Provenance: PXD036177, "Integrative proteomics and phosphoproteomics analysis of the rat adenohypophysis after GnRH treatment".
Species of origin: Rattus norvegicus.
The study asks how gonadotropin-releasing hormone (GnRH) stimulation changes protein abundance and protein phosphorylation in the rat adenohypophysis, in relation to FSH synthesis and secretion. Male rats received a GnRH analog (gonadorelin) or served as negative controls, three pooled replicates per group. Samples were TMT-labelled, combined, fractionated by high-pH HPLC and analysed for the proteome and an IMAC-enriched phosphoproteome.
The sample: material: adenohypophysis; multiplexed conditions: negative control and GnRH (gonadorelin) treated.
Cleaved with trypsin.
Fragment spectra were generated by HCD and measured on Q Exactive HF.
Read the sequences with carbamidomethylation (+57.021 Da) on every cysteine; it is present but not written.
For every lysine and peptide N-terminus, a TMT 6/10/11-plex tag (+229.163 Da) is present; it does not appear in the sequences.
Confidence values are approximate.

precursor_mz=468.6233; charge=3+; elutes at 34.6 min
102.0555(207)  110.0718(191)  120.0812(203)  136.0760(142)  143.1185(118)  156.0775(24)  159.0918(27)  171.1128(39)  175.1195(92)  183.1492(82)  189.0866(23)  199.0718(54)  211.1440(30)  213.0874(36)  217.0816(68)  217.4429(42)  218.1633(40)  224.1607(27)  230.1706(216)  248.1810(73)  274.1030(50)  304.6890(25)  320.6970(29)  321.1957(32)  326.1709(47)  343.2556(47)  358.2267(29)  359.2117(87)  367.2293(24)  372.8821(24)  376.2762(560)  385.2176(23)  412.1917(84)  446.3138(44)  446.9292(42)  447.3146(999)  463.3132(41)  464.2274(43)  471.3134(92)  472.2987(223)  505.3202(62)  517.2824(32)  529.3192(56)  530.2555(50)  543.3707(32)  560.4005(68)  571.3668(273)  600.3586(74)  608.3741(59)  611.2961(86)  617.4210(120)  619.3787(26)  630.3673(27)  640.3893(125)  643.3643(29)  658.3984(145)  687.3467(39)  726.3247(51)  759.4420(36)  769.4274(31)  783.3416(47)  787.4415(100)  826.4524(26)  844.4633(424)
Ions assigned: 376.2762 [y1+ +K], 447.3146 [y2+ +A], 224.1607 [y2++], 560.4005 [y3+ +I], 617.4210 [y4+ +G], 359.2117 [b1+ +E], 472.2987 [b2+ +L], 571.3668 [b3+ +V], 658.3984 [b4+ +S], 787.4415 [b5+ +E], 844.4633 [b6+ +G], 640.3893 [b4-H2O+], 769.4274 [b5-H2O+], 826.4524 [b6-H2O+], 543.3707 [a3+], 759.4420 [a5+], 143.1185 [int(GI-CO)], 171.1128 [int(GI)], 189.0866 [int(SE-CO)], 199.0718 [int(SE-H2O)], 217.0816 [int(SE)], 274.1030 [int(SEG)], 102.0555 [imm(E)], 230.1706 [tag ion]
Assignment: ELVSEGIAK (confidence 99%)
Modifications: only the fixed ones | Backbone bonds with an ion: 8 of 8 | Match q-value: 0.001 | From protein: Isoaspartyl peptidase/L-asparaginase (Asrgl1, Q8VI04)